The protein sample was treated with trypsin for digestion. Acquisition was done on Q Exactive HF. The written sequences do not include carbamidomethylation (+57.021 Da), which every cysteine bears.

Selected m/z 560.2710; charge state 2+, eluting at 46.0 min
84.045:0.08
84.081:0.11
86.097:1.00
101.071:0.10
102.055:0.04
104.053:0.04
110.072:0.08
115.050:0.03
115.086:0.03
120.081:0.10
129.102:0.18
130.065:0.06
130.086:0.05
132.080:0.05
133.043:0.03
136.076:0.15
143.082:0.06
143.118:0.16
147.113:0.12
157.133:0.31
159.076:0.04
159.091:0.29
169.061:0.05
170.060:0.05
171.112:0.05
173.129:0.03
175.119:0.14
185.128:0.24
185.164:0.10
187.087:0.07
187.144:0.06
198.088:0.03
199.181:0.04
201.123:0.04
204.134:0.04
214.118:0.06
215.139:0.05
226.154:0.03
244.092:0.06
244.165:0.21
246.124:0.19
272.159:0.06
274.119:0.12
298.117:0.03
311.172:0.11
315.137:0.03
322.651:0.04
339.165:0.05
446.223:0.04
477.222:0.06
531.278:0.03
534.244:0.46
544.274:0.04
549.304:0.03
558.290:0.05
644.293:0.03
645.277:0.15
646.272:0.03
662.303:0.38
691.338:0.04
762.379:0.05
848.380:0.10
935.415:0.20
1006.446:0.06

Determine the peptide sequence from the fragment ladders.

For precursor m/z 560.2710 and charge 2+: neutral mass 1118.527 Da.

The y series is read from the C-terminus and starts from water plus a proton (19.018):
y1 175.119: +156.101 = R
y(n) 477.222: +302.103 = an open gap
y(n) 534.244: +57.022 = G
y(n) 662.303: +128.059 = Q
y(n) 848.380: +186.077 = W
y(n) 935.415: +87.035 = S
y(n) 1006.446: +71.031 = A
Beyond the last y ion, up to the whole peptide (MH+): 113.09 = L/I

b series, reading in from the N-terminus, initial value a proton (1.007):
b2 185.128: +184.121 = a gap, perhaps A + L/I
b3 272.159: +87.031 = S

What the steps support is LASWQG[gap 302.103]R; they leave the rest open. Each L may be isoleucine.

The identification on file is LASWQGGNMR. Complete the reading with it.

Gap 302.103 -> GNM (302.105)
Whole peptide: calculated 1118.529 Da, measured 1118.527.

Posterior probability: 0.99
Ion assignments: 175.119 y1, 477.222 y4, 534.244 y5, 662.303 y6, 848.380 y7, 935.415 y8, 1006.446 y9, 185.128 b2, 272.159 b3, 645.277 y6-NH3, 157.133 a2, 244.165 a3, 115.050 internal-GG, 159.076 internal-AS, 246.124 internal-SW-CO, 274.119 internal-SW, 84.045 Q-NH3 immonium, 86.097 L/I immonium, 101.071 Q immonium, 104.053 M immonium, 159.091 W immonium